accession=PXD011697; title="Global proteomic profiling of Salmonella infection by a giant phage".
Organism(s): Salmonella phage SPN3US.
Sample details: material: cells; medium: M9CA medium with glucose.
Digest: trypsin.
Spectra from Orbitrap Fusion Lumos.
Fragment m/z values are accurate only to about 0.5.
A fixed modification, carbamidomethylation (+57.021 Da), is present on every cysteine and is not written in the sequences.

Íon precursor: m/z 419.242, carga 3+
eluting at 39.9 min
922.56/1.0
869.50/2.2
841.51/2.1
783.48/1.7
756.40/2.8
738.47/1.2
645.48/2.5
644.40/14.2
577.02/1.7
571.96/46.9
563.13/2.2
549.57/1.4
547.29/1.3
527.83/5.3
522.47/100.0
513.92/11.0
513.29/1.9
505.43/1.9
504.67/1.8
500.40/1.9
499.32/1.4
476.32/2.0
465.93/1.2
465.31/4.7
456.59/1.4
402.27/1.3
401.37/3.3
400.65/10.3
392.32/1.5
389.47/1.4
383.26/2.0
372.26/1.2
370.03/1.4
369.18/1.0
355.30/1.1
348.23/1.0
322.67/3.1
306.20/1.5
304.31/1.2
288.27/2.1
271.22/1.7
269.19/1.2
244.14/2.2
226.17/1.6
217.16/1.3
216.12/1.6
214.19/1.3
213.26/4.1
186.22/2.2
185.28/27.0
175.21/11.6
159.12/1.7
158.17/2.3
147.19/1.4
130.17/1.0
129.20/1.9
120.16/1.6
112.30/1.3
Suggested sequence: LVNERPASTLR, probability 99%
Modified residues: none; Chemical formula: C53H94N18O17; Monoisotopic mass: 1254.7044 Da; Explained intensity: 72%; Observed mass: 1254.704 Da; Stretches of unproven order: P6-T9
Fragment ions:
  175.21 y1
  288.27 y2
  644.40 y6
  322.67 y6²⁺
  400.65 y7²⁺
  465.31 y8²⁺
  522.47 y9²⁺
  571.96 y10²⁺
  213.26 b2
  158.17 y1-NH3
  185.28 a2
  645.48 y6 iso1